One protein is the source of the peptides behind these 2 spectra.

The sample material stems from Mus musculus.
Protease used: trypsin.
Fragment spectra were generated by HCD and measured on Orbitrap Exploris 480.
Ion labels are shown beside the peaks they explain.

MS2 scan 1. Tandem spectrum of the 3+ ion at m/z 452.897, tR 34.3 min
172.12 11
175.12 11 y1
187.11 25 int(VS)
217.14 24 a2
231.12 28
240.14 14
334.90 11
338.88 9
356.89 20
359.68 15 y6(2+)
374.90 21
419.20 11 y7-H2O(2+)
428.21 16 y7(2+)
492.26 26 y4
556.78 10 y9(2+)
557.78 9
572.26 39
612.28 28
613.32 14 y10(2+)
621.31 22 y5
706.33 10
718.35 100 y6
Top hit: MLEKHPEMVSR
Estimated confidence: 0.99
Runners-up: nothing close

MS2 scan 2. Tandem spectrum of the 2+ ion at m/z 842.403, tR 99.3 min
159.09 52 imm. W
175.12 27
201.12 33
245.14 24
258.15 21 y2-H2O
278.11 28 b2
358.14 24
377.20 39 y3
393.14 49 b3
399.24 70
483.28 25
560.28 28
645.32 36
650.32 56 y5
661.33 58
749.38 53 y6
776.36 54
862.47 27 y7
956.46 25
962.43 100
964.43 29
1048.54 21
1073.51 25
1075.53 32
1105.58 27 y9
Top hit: YNDWDKIVSWTEK
Estimated confidence: 0.99
Runners-up: nothing close

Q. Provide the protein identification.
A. Mast cell carboxypeptidase A (Cpa3, P15089).

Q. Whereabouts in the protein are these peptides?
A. YNDWDKIVSWTEK (119-131), MLEKHPEMVSR (132-142).

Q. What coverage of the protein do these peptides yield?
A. Sequence coverage is 6% (24 of 417 residues).